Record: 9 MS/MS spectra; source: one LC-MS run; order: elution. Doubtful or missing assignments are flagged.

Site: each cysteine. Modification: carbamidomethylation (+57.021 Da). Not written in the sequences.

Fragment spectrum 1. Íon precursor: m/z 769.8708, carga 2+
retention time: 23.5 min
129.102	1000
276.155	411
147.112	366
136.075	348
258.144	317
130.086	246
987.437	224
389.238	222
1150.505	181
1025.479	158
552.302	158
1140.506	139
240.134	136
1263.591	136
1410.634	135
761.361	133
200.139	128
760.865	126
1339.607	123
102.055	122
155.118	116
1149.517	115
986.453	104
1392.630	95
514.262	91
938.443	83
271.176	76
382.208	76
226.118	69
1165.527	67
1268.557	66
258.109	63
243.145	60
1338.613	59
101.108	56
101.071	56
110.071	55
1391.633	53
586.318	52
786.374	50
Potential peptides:
- KAAQN(+0.98)SGEAEYIEK: 98%
Ions assigned: 101.071 = imm(Q), 101.108 = a1, 102.055 = imm(E), 129.102 = y1-H2O, 130.086 = y1-NH3, 136.075 = imm(Y), 147.112 = y1, 200.139 = b2, 258.109 = internal-GEA, 258.144 = y2-H2O, 271.176 = b3, 276.155 = y2, 382.208 = b4-NH3, 389.238 = y3, 514.262 = b5, 552.302 = y4, 760.865 = precursor-H2O(2+), 761.361 = precursor-NH3(2+), 938.443 = y8, 987.437 = b10, 1025.479 = y9, 1140.506 = y10, 1150.505 = b11, 1263.591 = b12, 1268.557 = y11, 1339.607 = y12, 1392.630 = b13, 1410.634 = y13

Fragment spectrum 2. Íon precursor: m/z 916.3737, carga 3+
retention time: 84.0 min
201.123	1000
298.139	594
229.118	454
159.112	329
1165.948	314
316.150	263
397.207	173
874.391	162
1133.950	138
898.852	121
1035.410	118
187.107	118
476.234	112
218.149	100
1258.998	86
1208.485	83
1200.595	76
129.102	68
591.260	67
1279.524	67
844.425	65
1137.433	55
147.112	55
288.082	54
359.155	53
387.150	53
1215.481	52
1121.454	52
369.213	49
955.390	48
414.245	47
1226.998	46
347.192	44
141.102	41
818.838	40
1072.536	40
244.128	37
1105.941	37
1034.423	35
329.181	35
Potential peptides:
- DISVGGMCICYGHASSCPW(+15.99)DETTK: 30%
- DISVGGM(+15.99)CICYGHASSCPWDETTK: 25%
Ions assigned for the leading candidate: 129.102 = y1-H2O, 147.112 = y1, 159.112 = internal-SV-CO, 187.107 = internal-SV, 201.123 = a2, 229.118 = b2, 244.128 = internal-SVG, 298.139 = b3-H2O, 316.150 = b3, 397.207 = b4-H2O, 818.838 = y14-H2O(2+), 874.391 = y7-H2O, 898.852 = y15-H2O(2+), 955.390 = y16-H2O(2+), 1034.423 = y8-H2O, 1035.410 = y8-NH3, 1121.454 = y9-H2O, 1208.485 = y10-H2O, 1279.524 = y11-H2O

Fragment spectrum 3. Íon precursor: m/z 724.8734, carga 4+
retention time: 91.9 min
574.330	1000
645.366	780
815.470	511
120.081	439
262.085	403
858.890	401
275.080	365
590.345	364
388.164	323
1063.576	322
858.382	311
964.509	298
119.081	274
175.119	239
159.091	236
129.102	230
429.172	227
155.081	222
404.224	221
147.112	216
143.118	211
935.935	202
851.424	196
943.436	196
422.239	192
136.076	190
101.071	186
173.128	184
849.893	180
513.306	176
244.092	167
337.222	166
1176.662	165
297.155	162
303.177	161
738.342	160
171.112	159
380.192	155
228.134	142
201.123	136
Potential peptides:
- GDAGQPGEKGSPGAQGPPGAPGPLGIAGITGAR selected as M+1: 90%
Ions assigned: 101.071 = imm(Q), 143.118 = internal-LG-CO, 155.081 = internal-PG, 171.112 = internal-LG, 175.119 = y1, 244.092 = b3, 303.177 = y3, 380.192 = internal-QGPP, 404.224 = y4, 422.239 = internal-PGPLG, 429.172 = b5, 513.306 = y11(2+), 574.330 = y6, 590.345 = y13(2+), 645.366 = y7, 815.470 = y9, 849.893 = b20-H2O(2+), 935.935 = b22(2+)

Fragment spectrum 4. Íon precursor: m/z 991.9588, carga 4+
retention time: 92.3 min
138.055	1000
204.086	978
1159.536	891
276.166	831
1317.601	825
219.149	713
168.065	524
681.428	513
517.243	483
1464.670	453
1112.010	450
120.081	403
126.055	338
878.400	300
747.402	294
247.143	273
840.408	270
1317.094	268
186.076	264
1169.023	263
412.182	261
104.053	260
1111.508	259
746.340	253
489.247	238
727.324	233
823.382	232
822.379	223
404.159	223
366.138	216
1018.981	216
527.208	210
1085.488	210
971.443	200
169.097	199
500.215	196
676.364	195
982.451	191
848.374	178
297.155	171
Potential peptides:
- FVPAENDSILMNPAQDGEVQLSQNDDKTKGDDTDTR selected as M+1: 55%
Ions assigned: 104.053 = imm(M), 120.081 = imm(F), 219.149 = a2, 247.143 = b2, 276.166 = y2, 297.155 = internal-PAQ, 412.182 = internal-PAEN, 527.208 = internal-PAEND, 848.374 = y15(2+), 878.400 = y24(3+), 1111.508 = y20(2+), 1112.010 = y20(2+) M+1, 1169.023 = y21(2+), 1317.094 = y24(2+), 1317.601 = y24(2+) M+1

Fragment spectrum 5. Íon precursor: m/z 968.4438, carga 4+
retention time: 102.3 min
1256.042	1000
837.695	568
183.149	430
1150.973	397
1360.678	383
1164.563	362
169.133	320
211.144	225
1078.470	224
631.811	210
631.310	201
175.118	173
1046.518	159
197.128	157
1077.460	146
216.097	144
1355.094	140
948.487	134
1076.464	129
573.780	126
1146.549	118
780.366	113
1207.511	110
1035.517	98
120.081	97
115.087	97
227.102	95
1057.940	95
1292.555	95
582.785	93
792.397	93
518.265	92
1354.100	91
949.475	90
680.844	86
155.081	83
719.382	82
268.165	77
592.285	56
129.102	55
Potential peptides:
- SQGPVHITAGSEPVPIGEDEDDDLDQETFSICKER: 90%
Ions assigned: 120.081 = imm(F), 155.081 = internal-GP, 169.133 = internal-PV-CO, 175.118 = y1, 183.149 = internal-PI-CO, 197.128 = internal-PV, 211.144 = internal-PI, 216.097 = b2, 227.102 = internal-EP, 268.165 = internal-PIG, 518.265 = b11(2+), 573.780 = b12-H2O(2+), 582.785 = b12(2+), 592.285 = y4, 631.310 = b13(2+), 631.811 = b13(2+) M+1, 680.844 = b14(2+), 719.382 = b7, 792.397 = y6, 837.695 = y21(3+), 948.487 = b10, 1035.517 = b11, 1057.940 = y17(2+), 1146.549 = b12-H2O, 1150.973 = y19(2+), 1164.563 = b12, 1207.511 = y20(2+), 1256.042 = y21(2+), 1354.100 = y23(2+), 1360.678 = b14

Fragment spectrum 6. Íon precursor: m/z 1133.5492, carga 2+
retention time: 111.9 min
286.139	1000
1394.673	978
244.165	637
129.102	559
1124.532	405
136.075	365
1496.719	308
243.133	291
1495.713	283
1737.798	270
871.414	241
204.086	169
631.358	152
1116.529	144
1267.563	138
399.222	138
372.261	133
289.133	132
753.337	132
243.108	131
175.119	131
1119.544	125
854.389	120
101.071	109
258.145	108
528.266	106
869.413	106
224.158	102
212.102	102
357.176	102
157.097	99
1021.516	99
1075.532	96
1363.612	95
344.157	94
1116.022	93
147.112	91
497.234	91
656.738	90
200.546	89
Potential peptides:
- DGLLENQTPEFFQDVCKPK selected as M+1: 90%
Ions assigned: 101.071 = imm(Q), 129.102 = y1-H2O, 147.112 = y1, 243.108 = internal-NQ, 243.133 = internal-LE, 244.165 = y2, 258.145 = a3, 286.139 = b3, 289.133 = internal-CK, 344.157 = internal-NQT, 357.176 = internal-LEN, 372.261 = y3, 399.222 = b4, 528.266 = b5, 631.358 = y5, 753.337 = b7-NH3, 854.389 = b8-NH3, 869.413 = y14(2+), 871.414 = b8, 1021.516 = y8, 1075.532 = y18(2+), 1124.532 = precursor-NH3(2+), 1394.673 = y11, 1495.713 = y12, 1496.719 = y12 M+1

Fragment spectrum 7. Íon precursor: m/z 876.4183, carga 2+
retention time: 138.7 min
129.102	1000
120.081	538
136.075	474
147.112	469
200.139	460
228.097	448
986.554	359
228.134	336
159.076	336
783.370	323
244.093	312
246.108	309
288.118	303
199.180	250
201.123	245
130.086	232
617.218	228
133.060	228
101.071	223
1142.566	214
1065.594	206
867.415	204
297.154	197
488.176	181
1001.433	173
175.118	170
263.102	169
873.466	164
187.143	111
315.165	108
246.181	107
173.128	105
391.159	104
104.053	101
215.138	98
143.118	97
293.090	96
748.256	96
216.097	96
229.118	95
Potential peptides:
- QDFDQMLQEIQEVK selected as M+1: 90%
Ions assigned: 101.071 = a1, 104.053 = imm(M), 120.081 = imm(F), 129.102 = y1-H2O, 130.086 = y1-NH3, 147.112 = y1, 216.097 = a2, 244.093 = b2, 246.181 = y2, 391.159 = b3, 488.176 = b4-H2O, 617.218 = b5-NH3, 748.256 = b6-NH3, 873.466 = y7, 986.554 = y8

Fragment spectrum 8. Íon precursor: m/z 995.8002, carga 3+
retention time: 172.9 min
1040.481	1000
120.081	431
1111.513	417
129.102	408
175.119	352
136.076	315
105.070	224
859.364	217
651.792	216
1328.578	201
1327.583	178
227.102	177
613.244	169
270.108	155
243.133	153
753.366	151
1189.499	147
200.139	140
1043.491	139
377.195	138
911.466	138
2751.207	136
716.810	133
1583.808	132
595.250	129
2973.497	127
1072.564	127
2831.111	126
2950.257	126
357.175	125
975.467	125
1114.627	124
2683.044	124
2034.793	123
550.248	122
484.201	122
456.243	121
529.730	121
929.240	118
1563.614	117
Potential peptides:
- QVEVDAQQCMLEILDTAGTEQFTAMR selected as M+1: 90%
Ions assigned: 120.081 = imm(F), 175.119 = y1, 200.139 = a2, 243.133 = internal-LE, 357.175 = b3, 377.195 = y3, 456.243 = b4, 753.366 = y6, 1040.481 = y9, 1111.513 = y10, 1189.499 = b10, 1327.583 = y12, 1328.578 = y12 M+1

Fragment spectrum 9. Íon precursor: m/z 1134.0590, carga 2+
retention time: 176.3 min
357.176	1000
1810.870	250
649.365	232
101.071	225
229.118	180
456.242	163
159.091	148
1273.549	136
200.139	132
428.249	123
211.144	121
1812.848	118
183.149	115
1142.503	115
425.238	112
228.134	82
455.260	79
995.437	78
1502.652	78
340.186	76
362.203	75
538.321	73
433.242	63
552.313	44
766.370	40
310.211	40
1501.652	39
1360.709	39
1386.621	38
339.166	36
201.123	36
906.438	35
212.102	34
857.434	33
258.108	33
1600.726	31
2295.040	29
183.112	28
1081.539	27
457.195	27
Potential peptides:
- VEQVPIVDIMFNDFGEASQK selected as M+1: 90%
Ions assigned: 101.071 = imm(Q), 183.149 = internal-PI-CO, 200.139 = internal-QV-CO, 201.123 = a2, 211.144 = internal-PI, 228.134 = internal-QV, 229.118 = b2, 258.108 = internal-EQ, 310.211 = internal-VPI, 339.166 = b3-H2O, 357.176 = b3, 362.203 = y3, 425.238 = internal-PIVD, 428.249 = a4, 433.242 = y4, 456.242 = b4, 538.321 = internal-PIVDI, 649.365 = b6-NH3, 766.370 = y7, 995.437 = y9, 1142.503 = y10, 1273.549 = y11, 1386.621 = y12, 1501.652 = y13, 1502.652 = y13 M+1, 1600.726 = y14, 1810.870 = y16

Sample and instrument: Organism(s): Homo sapiens. Enzyme used for proteolysis: trypsin. Frag. method: HCD.